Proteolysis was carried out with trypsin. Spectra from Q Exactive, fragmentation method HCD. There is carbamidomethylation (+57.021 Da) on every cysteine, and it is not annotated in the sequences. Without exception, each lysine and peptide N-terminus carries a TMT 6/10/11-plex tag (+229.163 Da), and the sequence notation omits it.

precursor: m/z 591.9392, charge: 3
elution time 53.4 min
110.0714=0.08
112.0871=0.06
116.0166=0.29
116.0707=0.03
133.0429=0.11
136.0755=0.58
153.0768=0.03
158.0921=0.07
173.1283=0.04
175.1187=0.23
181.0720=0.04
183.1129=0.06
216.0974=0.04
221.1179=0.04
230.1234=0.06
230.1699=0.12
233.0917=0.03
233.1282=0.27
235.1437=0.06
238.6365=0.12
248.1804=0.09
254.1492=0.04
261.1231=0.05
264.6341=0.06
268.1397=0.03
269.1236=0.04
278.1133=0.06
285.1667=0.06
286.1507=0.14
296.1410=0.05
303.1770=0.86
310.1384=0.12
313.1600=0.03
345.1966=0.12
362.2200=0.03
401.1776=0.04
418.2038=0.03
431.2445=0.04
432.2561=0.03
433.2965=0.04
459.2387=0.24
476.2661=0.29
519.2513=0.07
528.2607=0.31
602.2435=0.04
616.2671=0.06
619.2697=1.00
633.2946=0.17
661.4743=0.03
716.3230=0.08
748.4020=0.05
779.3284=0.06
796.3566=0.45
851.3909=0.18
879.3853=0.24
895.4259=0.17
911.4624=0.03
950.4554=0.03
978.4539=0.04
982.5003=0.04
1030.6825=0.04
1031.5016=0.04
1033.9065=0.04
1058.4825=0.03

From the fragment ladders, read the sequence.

In neutral form, the 3+ precursor at m/z 591.9392 has a mass of 1772.796 Da.

y ions read from the C-terminal end; the starting point is water plus a proton (19.018):
y1 175.1187: +156.1009 = R
y2 303.1770: +128.0583 = Q
y3 418.2038: +115.0268 = D
y4 519.2513: +101.0475 = T
y5 633.2946: +114.0433 = N
y6 796.3566: +163.0620 = Y
y7 895.4259: +99.0693 = V
y8 1058.4825: +163.0566 = Y
Mass difference, last y ion to MH+: 715.32 = unidentified residues

Here is the b series, read from the N-terminus and starting from a proton (1.007):
b1 345.1966: +344.1893 = D with the terminal +229.16
b2 459.2387: +114.0421 = N
b3 619.2697: +160.0310 = C(+57.02)
b4 716.3230: +97.0533 = P
b5 879.3853: +163.0623 = Y
b6 978.4539: +99.0686 = V

Peptide: DNCPYVYNTDQR | calculated mass: 1772.799 Da.

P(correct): 99%
Identified fragments: 175.1187 [y1] | 303.1770 [y2] | 418.2038 [y3] | 519.2513 [y4] | 633.2946 [y5] | 796.3566 [y6] | 895.4259 [y7] | 1058.4825 [y8] | 345.1966 [b1] | 459.2387 [b2] | 619.2697 [b3] | 716.3230 [b4] | 879.3853 [b5] | 978.4539 [b6] | 158.0921 [y1-NH3] | 285.1667 [y2-H2O] | 286.1507 [y2-NH3] | 401.1776 [y3-NH3] | 616.2671 [y5-NH3] | 779.3284 [y6-NH3] | 602.2435 [b3-NH3] | 431.2445 [a2] | 851.3909 [a5] | 950.4554 [a6] | 216.0974 [internal NT] | 233.1282 [internal PY-CO] | 261.1231 [internal PY] | 278.1133 [internal YN] | 112.0871 [R-NH3 immonium] | 133.0429 [C(cam) immonium] | 136.0755 [Y immonium] | 230.1699 [cleaved tag]